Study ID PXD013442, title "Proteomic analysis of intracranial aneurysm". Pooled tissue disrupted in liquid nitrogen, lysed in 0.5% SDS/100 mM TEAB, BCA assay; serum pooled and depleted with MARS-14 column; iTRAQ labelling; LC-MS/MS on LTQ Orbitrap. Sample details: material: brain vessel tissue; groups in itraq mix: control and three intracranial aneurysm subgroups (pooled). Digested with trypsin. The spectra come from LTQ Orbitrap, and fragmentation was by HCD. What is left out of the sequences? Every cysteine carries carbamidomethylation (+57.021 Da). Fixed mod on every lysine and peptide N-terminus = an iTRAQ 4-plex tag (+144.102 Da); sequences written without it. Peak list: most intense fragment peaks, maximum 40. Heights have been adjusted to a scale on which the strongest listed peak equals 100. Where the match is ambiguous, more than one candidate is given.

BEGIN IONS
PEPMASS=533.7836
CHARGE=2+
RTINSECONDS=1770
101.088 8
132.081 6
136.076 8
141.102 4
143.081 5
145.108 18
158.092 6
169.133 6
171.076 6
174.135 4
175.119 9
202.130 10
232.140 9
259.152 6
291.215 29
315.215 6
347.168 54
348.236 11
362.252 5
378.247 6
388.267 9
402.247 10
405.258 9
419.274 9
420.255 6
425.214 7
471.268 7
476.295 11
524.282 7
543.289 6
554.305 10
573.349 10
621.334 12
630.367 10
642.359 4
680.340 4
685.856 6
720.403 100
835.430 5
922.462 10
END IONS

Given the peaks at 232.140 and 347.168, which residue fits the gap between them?
The peaks are 115.028 apart, matching aspartate (D) with residue mass 115.027.

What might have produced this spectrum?
SDPVVSYR (0.98)

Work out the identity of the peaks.
y1 175.119
y3 425.214
y4 524.282
y6 720.403
y7 835.430
b1 232.140
b2 347.168
b4 543.289
b5 642.359
y1-NH3 158.092
imm(Y) 136.076
whole tag 145.108

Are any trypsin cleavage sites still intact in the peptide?
None present.

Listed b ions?
b1, b2, b4 and b5.